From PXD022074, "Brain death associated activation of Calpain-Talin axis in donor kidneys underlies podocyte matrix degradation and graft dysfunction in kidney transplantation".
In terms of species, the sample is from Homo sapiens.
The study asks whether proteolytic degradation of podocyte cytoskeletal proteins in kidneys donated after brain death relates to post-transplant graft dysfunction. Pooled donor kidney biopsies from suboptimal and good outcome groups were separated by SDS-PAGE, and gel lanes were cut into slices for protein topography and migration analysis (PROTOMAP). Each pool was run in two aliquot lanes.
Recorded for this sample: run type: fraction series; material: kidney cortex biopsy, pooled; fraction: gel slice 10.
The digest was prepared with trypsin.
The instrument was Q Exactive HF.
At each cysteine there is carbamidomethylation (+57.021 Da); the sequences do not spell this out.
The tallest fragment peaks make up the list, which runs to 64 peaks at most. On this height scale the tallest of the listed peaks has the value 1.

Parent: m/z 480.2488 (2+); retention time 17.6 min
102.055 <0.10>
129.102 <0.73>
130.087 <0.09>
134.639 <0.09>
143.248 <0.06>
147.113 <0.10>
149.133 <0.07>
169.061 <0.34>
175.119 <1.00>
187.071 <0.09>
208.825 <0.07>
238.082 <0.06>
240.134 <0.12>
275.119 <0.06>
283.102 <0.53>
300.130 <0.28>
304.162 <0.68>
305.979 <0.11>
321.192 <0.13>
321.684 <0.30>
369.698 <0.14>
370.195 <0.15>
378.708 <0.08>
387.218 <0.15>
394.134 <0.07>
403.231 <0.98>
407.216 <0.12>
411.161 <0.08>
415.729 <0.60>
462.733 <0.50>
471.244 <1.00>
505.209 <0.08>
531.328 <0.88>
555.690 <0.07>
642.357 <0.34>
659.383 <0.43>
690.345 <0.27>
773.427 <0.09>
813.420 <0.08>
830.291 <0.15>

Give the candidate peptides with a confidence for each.
EGNQKVER 99%

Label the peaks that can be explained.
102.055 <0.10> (a1)
129.102 <0.73> (?)
130.087 <0.09> (?)
134.639 <0.09> (?)
143.248 <0.06> (?)
147.113 <0.10> (?)
149.133 <0.07> (?)
169.061 <0.34> (b2-H2O)
175.119 <1.00> (y1)
187.071 <0.09> (b2)
208.825 <0.07> (?)
238.082 <0.06> (?)
240.134 <0.12> (?)
275.119 <0.06> (?)
283.102 <0.53> (b3-H2O)
300.130 <0.28> (int GNQ)
304.162 <0.68> (y2)
305.979 <0.11> (?)
321.192 <0.13> (y5-H2O++)
321.684 <0.30> (y5-NH3++)
369.698 <0.14> (?)
370.195 <0.15> (?)
378.708 <0.08> (y6-NH3++)
387.218 <0.15> (y6++)
394.134 <0.07> (?)
403.231 <0.98> (y3)
407.216 <0.12> (y7-NH3++)
411.161 <0.08> (b4-H2O)
415.729 <0.60> (y7++)
462.733 <0.50> (?)
471.244 <1.00> (prec-H2O++)
505.209 <0.08> (?)
531.328 <0.88> (y4)
555.690 <0.07> (?)
642.357 <0.34> (y5-NH3)
659.383 <0.43> (y5)
690.345 <0.27> (?)
773.427 <0.09> (y6)
813.420 <0.08> (y7-NH3)
830.291 <0.15> (?)

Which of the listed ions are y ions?
y1, y2, y3, y4, y5, y6 and y7.

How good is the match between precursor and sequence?
The theoretical value, m/z 480.2489, yields a relative error of -0.2 ppm.

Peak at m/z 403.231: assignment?
The peak at m/z 403.231 is the ion y3, which here means the last 3 residues (VER), charge 1+.